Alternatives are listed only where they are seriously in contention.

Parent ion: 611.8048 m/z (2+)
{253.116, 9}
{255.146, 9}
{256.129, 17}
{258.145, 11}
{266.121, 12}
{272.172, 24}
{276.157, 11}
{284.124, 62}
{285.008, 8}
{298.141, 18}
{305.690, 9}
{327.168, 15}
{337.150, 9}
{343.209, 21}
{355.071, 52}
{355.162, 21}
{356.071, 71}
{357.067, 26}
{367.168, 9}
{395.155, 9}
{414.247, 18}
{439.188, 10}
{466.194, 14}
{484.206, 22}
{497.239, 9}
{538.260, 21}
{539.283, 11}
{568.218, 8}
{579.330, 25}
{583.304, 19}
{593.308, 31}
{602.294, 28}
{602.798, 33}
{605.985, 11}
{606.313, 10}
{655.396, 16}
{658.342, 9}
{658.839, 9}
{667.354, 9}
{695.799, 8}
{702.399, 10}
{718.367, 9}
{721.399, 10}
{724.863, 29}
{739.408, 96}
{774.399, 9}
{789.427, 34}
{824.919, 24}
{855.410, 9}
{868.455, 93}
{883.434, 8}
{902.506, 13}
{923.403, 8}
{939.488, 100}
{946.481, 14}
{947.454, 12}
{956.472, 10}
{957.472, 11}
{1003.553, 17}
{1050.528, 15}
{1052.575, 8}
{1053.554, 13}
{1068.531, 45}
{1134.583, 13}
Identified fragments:
272.172,y2 +PR
343.209,y3 +A
414.247,y4 +A
305.690,y6^2+ +PV
739.408,y7 +E
868.455,y8 +E
939.488,y9 +A
1068.531,y10 +E
583.304,y11^2+ +P
284.124,b3 +GPE
355.162,b4 +A
484.206,b5 +E
255.146,y2-17
721.399,y7-18
1050.528,y10-18
337.150,b4-18
466.194,b5-18
256.129,a3
327.168,a4
602.798,p-18^2+
298.141,int. PEA
Possible identities: {"GPEAEEPVAAPR": "high"}
Formula: C52H83N15O19; Theoretical neutral mass: 1221.5990 Da; Error: -3.2 ppm; Backbone bonds with an ion: 9 of 11; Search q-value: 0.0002; Protein: DEAD/DEAH box helicase (MXAN_4864, Q1D2V0); Position in protein: 233-244; Species: Myxococcus xanthus; Neutral mass: 1221.595 Da; Cleavage: one end was not made by the enzyme; Stretches of unproven order: P7-V8, P11-R12

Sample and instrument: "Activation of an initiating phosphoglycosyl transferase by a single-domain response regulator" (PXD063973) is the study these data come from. Material from Myxococcus xanthus DK 1622 was analysed. The sample: strain: DK1622 background; material: cells. The protein sample was treated with trypsin for digestion. Instrument used: Orbitrap Exploris 480. Fragmentation used: HCD.